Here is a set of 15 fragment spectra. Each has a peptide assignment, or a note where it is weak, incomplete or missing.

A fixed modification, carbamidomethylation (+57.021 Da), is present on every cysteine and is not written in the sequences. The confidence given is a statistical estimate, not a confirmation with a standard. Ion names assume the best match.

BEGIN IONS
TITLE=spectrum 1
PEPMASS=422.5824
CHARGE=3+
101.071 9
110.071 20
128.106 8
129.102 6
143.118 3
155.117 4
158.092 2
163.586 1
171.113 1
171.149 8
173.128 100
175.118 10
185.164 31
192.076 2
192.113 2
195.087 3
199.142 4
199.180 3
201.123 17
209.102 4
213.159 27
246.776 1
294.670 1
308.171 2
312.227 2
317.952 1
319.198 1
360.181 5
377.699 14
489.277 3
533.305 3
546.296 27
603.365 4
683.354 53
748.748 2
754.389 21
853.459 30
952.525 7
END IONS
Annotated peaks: a2 173.128, y6 683.354, int(VL-CO) 185.164, y8 853.459, y5 546.296, int(VL) 213.159, y7 754.389, imm. H 110.071, b2 201.123, y7^2+ 377.699, y1 175.118, int(VV-CO) 171.149, y9 952.525, int(VV) 199.142, int(AH) 209.102, int(HG) 195.087, y4 489.277, y10^2+ 533.305, int(VA-CO) 143.118, int(VLV) 312.227, y1-NH3 158.092, int(VAH) 308.171, int(VA) 171.113
Match: TVLVVAHGNSLR - confident
Formula: C55H96N18O16 | Mass error: +0.2 ppm

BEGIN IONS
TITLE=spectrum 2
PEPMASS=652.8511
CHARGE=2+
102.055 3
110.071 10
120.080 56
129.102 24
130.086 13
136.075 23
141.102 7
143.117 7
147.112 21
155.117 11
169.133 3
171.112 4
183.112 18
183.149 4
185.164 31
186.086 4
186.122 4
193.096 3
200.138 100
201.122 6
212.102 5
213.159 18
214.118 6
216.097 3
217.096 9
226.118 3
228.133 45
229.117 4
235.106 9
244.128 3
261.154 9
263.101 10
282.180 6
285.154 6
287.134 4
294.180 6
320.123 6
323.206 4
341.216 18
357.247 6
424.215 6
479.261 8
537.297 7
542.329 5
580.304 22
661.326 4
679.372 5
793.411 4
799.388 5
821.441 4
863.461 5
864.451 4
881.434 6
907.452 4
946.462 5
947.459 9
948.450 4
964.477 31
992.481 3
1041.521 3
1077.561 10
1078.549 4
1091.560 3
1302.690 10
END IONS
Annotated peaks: a2 200.138, imm. F 120.080, b2 228.133, y9 964.477, y1-H2O 129.102, y5 580.304, y1 147.112, b3 341.216, int(VT-H2O) 183.112, y1-NH3 130.086, y10 1077.561, y9-NH3 947.459, y4 479.261, int(IG-CO) 143.117, int(IGN) 285.154, y2 294.180, int(NV) 214.118, int(VT) 201.122, y6 679.372, y9-H2O 946.462, int(NV-CO) 186.122, b3-H2O 323.206, y7 793.411, int(TNA) 287.134, y8 907.452, int(IG) 171.112, int(NA) 186.086, int(TN) 216.097
Match: NLIGNNVTNAFK - confident
Formula: C57H93N17O18 | Mass error: -0.6 ppm

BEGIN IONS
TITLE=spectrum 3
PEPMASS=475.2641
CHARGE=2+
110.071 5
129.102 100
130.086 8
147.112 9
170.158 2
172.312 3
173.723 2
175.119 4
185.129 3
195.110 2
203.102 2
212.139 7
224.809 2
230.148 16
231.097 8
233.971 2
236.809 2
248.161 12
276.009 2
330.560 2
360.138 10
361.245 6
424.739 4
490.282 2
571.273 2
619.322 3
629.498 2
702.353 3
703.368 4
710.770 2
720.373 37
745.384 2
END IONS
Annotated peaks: y1-H2O 129.102, y6 720.373, b2 230.148, y2 248.161, int(TEE) 360.138, y1 147.112, y1-NH3 130.086, int(TE) 231.097, b2-H2O 212.139, y3 361.245, y7^2+ 424.739, y5 619.322, b6 702.353, int(TE-CO) 203.102, b5-H2O 571.273, y4 490.282
Match: TKTEELTK - confident
Formula: C40H72N10O16 | Mass error: +0.9 ppm

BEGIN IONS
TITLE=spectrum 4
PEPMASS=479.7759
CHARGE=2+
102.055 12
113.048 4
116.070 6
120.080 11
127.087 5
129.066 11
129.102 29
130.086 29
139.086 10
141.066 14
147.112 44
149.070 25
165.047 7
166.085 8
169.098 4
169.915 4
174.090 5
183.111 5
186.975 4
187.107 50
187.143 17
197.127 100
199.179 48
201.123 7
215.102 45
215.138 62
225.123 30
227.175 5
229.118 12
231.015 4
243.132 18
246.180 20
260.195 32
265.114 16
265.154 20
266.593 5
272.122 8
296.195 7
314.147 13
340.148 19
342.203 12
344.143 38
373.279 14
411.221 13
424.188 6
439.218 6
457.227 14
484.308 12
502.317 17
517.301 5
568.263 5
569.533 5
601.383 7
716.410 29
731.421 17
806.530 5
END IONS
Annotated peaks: a2 215.138, y1 147.112, int(DVE) 344.143, y2 260.195, b2-H2O 225.123, y6 716.410, y1-H2O 129.102, y1-NH3 130.086, b3-H2O 340.148, b2 243.132, y4 502.317, b4 457.227, y3 373.279, y4-H2O 484.308, a1 102.055, y5 601.383, b4-H2O 439.218, b5-H2O 568.263
Match: ELDVEIIK - confident
Formula: C43H75N9O15 | Mass error: -1.1 ppm

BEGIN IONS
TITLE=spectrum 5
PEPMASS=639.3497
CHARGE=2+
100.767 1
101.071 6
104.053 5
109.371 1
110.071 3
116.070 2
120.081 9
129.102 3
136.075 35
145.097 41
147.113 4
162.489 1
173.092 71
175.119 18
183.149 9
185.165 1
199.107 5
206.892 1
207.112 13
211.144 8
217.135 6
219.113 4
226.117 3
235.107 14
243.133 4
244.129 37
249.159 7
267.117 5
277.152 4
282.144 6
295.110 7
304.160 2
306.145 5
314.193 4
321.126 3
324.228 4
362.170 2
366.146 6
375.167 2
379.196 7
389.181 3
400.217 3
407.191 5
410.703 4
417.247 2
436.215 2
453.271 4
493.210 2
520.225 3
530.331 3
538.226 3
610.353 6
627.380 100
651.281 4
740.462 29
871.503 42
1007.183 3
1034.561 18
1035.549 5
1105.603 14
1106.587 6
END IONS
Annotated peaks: y5 627.380, b2 173.092, y7 871.503, a2 145.097, b3 244.129, imm. Y 136.075, y6 740.462, y1 175.119, y8 1034.561, int(AY) 235.107, y9 1105.603, int(AY-CO) 207.112, int(IP-CO) 183.149, int(IP) 211.144, a4 379.196, int(YM) 295.110, int(AYM) 366.146, y5-NH3 610.353, int(AAY) 306.145, int(YM-CO) 267.117, b4 407.191, imm. M 104.053, int(IPI) 324.228, int(PIIE) 453.271, y5^2+ 314.193, int(IE) 243.133, b5 538.226, y3-NH3 400.217, b3-H2O 226.117, b5-H2O 520.225, b4-H2O 389.181, y4 530.331, y3 417.247, y2 304.160
Match: TAAYMIPIIER - confident
Formula: C58H96N14O16S | Mass error: -0.1 ppm

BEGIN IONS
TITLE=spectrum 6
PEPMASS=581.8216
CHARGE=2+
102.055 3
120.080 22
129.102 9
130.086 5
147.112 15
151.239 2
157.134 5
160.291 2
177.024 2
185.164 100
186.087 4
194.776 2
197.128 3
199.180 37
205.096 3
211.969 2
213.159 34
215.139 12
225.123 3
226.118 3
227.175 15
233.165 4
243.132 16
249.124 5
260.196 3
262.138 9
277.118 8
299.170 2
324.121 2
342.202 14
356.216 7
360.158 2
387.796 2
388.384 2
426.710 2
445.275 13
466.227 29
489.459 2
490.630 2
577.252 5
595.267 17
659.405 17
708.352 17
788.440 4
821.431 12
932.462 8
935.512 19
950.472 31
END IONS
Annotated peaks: a2 185.164, int(LL-CO) 199.180, b2 213.159, y8 950.472, y4 466.227, imm. F 120.080, y6 708.352, y5 595.267, int(IE) 243.132, y1 147.112, int(LL) 227.175, b3 342.202, y7 821.431, int(IE-CO) 215.139, y2 262.138, y1-H2O 129.102, y8-H2O 932.462, int(IEL) 356.216, y5-H2O 577.252, y1-NH3 130.086, int(GF) 205.096, imm. E 102.055, int(IE-H2O) 225.123
Match: VIELLEGFDK - confident
Formula: C54H87N11O17 | Mass error: +0.4 ppm

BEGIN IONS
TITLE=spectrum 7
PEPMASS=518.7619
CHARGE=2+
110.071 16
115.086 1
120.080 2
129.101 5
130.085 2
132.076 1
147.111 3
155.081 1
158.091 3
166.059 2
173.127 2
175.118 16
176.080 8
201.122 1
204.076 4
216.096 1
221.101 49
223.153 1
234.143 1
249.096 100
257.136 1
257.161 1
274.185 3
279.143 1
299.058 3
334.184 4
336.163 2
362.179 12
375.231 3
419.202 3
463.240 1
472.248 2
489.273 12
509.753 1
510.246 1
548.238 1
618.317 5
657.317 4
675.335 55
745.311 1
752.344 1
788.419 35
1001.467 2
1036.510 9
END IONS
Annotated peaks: b2 249.096, y5 675.335, a2 221.101, y6 788.419, imm. H 110.071, y4 489.273, b3 362.179, precursor 1036.510, y1-H2O 129.101, y5-H2O 657.317, a3 334.184, y3 375.231, y1 147.111, y1-NH3 130.085, y4-NH3 472.248, precursor-NH3^2+ 510.246, y7^2+ 463.240, precursor-H2O^2+ 509.753
Match: (pyro)-QHLWNDLK - fairly confident
Formula: C48H69N13O13 | Mass error: -4.4 ppm

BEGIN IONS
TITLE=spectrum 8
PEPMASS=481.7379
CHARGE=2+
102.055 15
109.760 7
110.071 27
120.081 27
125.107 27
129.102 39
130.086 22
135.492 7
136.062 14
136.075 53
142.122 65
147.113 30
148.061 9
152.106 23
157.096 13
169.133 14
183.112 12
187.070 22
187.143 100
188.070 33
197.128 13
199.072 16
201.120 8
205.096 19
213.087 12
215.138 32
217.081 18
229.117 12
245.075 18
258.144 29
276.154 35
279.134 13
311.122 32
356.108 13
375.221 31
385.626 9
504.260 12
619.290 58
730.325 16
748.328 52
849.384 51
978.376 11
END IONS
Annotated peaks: a2 187.143, y6 748.328, y7 849.384, y1-H2O 129.102, b2 215.138, y3 375.221, y1 147.113, y1-NH3 130.086, y6-H2O 730.325, imm. E 102.055, b2-H2O 197.128, y4 504.260
Match: ITDEELDK - fairly confident
Formula: C40H67N9O18 | Mass error: +0.9 ppm

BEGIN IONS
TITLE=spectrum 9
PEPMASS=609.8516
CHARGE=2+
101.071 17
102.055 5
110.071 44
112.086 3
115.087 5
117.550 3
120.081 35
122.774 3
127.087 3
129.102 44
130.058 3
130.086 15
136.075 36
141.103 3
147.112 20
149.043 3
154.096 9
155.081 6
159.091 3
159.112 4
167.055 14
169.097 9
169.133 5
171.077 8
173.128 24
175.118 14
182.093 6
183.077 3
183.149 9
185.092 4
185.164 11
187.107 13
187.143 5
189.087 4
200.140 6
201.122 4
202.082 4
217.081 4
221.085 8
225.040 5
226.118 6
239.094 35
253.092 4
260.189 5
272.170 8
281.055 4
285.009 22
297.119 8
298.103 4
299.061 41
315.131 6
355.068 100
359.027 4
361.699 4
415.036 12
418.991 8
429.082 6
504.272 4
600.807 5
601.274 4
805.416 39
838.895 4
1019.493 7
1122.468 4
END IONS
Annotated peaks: nothing assigned
Match: not identified

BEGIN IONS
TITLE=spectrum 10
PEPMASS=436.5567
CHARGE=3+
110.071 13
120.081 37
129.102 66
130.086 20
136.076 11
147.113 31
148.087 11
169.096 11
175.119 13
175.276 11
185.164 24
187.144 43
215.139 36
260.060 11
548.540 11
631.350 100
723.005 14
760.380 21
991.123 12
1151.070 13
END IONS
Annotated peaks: nothing assigned
Match: unidentified

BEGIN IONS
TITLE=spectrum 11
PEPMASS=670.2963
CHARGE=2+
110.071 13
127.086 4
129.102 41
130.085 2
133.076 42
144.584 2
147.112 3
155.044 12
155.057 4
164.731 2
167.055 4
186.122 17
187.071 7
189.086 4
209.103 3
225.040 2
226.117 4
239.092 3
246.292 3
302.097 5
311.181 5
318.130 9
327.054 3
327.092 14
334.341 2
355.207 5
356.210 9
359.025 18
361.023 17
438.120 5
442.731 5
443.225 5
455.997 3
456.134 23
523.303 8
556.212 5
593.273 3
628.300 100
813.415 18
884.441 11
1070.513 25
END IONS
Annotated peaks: nothing assigned
Match: none found

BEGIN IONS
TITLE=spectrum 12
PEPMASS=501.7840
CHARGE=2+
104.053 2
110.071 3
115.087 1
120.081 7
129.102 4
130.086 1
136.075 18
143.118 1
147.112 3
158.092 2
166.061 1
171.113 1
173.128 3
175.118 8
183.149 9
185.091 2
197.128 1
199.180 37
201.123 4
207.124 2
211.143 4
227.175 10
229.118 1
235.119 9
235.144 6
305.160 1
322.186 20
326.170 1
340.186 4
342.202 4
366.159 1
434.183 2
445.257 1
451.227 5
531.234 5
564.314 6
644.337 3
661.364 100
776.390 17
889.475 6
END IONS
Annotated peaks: nothing assigned
Match: unidentified

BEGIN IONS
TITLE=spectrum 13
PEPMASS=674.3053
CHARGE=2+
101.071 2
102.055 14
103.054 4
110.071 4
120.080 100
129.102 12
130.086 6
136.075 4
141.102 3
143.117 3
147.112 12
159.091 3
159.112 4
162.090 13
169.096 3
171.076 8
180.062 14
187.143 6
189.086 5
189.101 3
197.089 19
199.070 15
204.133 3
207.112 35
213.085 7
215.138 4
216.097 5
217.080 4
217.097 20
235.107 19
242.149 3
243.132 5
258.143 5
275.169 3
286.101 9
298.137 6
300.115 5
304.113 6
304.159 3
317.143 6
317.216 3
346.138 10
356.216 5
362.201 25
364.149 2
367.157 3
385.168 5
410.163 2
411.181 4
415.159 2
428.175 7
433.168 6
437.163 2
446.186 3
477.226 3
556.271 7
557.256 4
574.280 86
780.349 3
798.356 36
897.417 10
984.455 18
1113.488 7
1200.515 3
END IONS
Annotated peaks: nothing assigned
Match: unidentified

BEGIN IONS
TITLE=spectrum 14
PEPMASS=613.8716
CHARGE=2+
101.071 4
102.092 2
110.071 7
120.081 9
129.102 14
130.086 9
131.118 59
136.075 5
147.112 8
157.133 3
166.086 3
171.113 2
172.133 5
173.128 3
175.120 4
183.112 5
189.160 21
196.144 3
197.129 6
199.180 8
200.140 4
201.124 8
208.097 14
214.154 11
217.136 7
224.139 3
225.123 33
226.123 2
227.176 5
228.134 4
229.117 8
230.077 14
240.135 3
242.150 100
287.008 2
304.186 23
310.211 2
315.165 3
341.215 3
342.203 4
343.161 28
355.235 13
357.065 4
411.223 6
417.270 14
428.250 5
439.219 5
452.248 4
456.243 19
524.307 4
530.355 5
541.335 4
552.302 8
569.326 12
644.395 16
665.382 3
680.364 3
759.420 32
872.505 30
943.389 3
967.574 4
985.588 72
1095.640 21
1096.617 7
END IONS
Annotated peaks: nothing assigned
Match: no reliable match

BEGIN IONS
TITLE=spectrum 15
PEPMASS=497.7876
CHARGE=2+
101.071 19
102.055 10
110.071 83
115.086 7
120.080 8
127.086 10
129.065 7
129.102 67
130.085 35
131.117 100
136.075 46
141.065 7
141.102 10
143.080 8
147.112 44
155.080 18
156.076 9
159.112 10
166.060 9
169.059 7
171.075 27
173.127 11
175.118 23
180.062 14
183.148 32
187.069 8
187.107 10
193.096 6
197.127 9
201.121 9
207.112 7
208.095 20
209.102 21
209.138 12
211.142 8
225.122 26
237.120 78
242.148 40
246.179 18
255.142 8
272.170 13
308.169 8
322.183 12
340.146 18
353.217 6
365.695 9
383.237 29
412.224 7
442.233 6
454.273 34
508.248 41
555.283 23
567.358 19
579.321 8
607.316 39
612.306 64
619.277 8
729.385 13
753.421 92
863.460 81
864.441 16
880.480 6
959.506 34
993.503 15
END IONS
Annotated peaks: y7 753.421, imm. H 110.071, y8-H2O 863.460, y1-H2O 129.102, y1 147.112, b2 242.148, y1-NH3 130.085, y4 454.273, y3 383.237, b2-NH3 225.122, imm. Q 101.071, y5 567.358, y2 246.179, int(IAH) 322.183, imm. E 102.055, int(AHV) 308.169
Match: LQGEIAHVK - fairly confident
Formula: C44H75N13O13 | Mass error: -0.1 ppm

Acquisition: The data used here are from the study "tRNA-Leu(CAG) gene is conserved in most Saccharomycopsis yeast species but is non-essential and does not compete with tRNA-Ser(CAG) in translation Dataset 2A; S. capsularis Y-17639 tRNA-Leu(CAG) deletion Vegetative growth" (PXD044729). Sample source (organism): Saccharomycopsis capsularis. The study asks whether the conserved tRNA-Leu(CAG) gene in Saccharomycopsis yeasts, which translate CUG as serine, contributes to leucine translation at CUG codons. This dataset covers proteomics of an S. capsularis strain with the single tRNA-Leu(CAG) gene deleted, grown vegetatively, to check the amino acid identity at CUG sites. Proteins were proteolysed with trypsin. Spectra from Q Exactive. Processing: isotope clusters collapsed and converted to charge 1; other peaks left as measured.